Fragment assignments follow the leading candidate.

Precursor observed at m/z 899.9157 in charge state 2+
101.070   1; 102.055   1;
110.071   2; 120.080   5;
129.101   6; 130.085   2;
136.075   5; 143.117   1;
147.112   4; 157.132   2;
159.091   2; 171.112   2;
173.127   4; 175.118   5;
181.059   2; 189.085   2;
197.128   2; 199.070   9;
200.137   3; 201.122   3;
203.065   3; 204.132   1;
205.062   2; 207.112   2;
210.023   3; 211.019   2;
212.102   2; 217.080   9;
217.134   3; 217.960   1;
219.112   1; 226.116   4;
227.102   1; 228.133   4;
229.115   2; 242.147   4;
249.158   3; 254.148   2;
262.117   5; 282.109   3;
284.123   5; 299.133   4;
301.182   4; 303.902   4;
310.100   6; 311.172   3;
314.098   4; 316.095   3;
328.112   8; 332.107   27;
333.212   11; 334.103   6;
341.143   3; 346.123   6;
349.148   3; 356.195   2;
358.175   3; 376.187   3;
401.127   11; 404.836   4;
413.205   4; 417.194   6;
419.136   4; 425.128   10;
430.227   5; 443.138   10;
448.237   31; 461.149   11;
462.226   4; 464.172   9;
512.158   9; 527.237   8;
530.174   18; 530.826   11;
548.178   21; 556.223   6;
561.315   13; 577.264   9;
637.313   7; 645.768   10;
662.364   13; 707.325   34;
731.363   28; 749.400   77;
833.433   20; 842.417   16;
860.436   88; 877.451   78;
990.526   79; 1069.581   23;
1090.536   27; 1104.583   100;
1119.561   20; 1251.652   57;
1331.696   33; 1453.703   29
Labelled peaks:
147.112	y1+
333.212	y3+
448.237	y4+
561.315	y5+
662.364	y6+
749.400	y7+
877.451	y8+
1104.583	y10+
1251.652	y11+
1453.703	y13+
217.080	b2+
346.123	b3+
461.149	b4+
548.178	b5+
129.101	y1-H2O+
130.085	y1-NH3+
430.227	y4-H2O+
860.436	y8-NH3+
199.070	b2-H2O+
328.112	b3-H2O+
443.138	b4-H2O+
530.174	b5-H2O+
102.055	a1+
189.085	a2+
200.137	internal NI-CO
201.122	internal ID-CO
203.065	internal DS
228.133	internal NI
229.115	internal ID
242.147	internal IQ
262.117	internal FN
314.098	internal SED-H2O
332.107	internal SED
349.148	internal SFN
417.194	internal STID
419.136	internal SEDS
464.172	internal DSFN
101.070	imm. Q
120.080	imm. F
Top candidate: [Acetyl]-SSEDSFNIQSTIDSVK (confidence 0.99)
PTMs: acetylation on the N-terminus
Elemental formula: C75H119N19O32
Calculated mass: 1797.8269 Da
Mass error: -5.6 ppm
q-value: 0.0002
Source protein: Uncharacterized protein (PPAR00522_LOCUS16029, A0A6U0XHU4)
Location: 2-17
Measured neutral mass: 1797.817 Da

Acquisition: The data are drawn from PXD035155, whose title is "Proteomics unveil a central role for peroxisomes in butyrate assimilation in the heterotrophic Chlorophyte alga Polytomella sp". The sample was obtained from Polytomella sp. SAG 198.80. Experimental condition: strain: SAG 198.80; material: cells; medium: HAP medium with acetate (1 gC/L); time: exponential growth phase. Digestion: trypsin. Acquisition instrument: Q Exactive HF.